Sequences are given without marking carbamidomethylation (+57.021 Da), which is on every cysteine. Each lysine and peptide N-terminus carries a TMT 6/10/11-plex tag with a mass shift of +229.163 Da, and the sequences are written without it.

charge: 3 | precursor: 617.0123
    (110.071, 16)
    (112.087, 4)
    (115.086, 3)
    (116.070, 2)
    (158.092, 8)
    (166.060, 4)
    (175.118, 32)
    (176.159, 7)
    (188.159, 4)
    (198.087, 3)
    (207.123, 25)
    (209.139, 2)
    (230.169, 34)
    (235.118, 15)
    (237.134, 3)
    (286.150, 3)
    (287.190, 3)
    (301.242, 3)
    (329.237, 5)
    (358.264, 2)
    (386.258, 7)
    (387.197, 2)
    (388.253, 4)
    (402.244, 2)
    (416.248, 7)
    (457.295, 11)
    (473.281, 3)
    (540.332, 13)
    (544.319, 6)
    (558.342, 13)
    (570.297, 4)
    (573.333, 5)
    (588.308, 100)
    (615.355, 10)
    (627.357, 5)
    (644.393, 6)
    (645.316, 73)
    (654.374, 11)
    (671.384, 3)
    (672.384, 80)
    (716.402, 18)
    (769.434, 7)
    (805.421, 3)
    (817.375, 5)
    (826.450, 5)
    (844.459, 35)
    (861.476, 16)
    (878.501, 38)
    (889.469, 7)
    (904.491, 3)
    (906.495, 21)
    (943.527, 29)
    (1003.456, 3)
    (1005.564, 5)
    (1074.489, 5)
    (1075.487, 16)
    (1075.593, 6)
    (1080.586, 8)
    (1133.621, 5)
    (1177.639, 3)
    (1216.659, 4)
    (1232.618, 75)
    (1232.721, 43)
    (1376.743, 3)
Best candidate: GVATNPHVQTAAAAGVR, 0.99
Molecular formula: C76[13C]4H134N25[15N]O24; Theoretical neutral mass: 1848.0169 Da; Intensity explained: 55%; Bond coverage: 14 of 16; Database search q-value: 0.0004; Source protein: Secretory carrier-associated membrane protein (NEMVEDRAFT_v1g218524, A7SWE3); Species: Nematostella vectensis
Fragment annotation:
110.071,imm(H)
112.087,imm(R-NH3)
158.092,y1-NH3
175.118,y1
207.123,internal-PH-CO
209.139,internal-HV-CO
230.169,cleaved tag
235.118,internal-PH
237.134,internal-HV
287.190,b1
358.264,a2
386.258,b2
402.244,y4
457.295,b3
473.281,y5
540.332,b4-H2O
544.319,y6
558.342,b4
615.355,y7
644.393,a5
654.374,b5-H2O
672.384,b5
716.402,y8
769.434,b6
826.450,y9-H2O
844.459,y9
878.501,a7
889.469,b7-NH3
906.495,b7
943.527,y10
1005.564,b8
1080.586,y11
1133.621,b9
1177.639,y12
1216.659,b10-H2O
1376.743,b12

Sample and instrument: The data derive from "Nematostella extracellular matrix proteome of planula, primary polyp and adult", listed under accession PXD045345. The analysed material came from Nematostella vectensis. Experimental condition: material: decellularized mesoglea (extracellular matrix). Protein digestion was performed with trypsin. Mass spectrometer: Q Exactive.